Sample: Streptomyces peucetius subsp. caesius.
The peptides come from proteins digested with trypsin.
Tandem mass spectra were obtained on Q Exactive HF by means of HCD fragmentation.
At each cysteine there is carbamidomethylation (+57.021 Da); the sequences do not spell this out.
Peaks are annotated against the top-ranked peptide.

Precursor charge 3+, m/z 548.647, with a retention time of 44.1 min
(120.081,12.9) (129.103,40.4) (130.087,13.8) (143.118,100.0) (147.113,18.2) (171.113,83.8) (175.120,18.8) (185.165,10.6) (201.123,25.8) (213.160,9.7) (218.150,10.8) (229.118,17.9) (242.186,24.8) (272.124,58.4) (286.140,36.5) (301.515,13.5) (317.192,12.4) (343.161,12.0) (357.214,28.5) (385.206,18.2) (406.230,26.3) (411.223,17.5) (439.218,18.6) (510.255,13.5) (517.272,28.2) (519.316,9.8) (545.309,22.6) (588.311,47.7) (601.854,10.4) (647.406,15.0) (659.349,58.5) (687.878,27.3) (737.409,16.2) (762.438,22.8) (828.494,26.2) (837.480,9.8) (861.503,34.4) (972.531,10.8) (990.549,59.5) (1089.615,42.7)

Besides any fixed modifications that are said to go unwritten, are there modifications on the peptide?
No, none.

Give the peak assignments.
{"y1+ +K": 147.11, "y2+ +A": 218.15, "y4+ +ST": 406.23, "y5+ +I": 519.32, "y6+ +K": 647.41, "y7+ +D": 762.44, "y8+ +V": 861.50, "y9+ +E": 990.55, "y10+ +V": 1089.62, "y10++": 545.31, "y11++ +I": 601.85, "y13++ +GD": 687.88, "y14++ +V": 737.41, "b2+ +VA": 171.11, "y1-H2O+": 129.10, "y1-NH3+": 130.09, "y2-NH3+": 201.12, "y9-H2O+": 972.53, "a2+": 143.12, "a3+": 242.19, "int IV-CO": 185.17, "int IV": 213.16, "int DI": 229.12, "int VGD": 272.12, "int GDI": 286.14, "int AVGD": 343.16, "int DKI": 357.21, "int VGDI": 385.21}

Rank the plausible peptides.
VAVGDIVEVDKISTAK
Probability correct: 99%
Could also be: none

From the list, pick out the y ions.
y1, y2, y4, y5, y6, y7, y8, y9, y10, y11, y13 and y14.

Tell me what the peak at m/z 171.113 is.
The peak at m/z 171.113 is the ion b2+, which here means the first 2 residues (VA), charge 1+.

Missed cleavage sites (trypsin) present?
Total missed: 1 (after K11).

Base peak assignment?
The peak at m/z 143.118 is assigned to a2+, which represents the first 2 residues (VA), charge 1+, minus CO.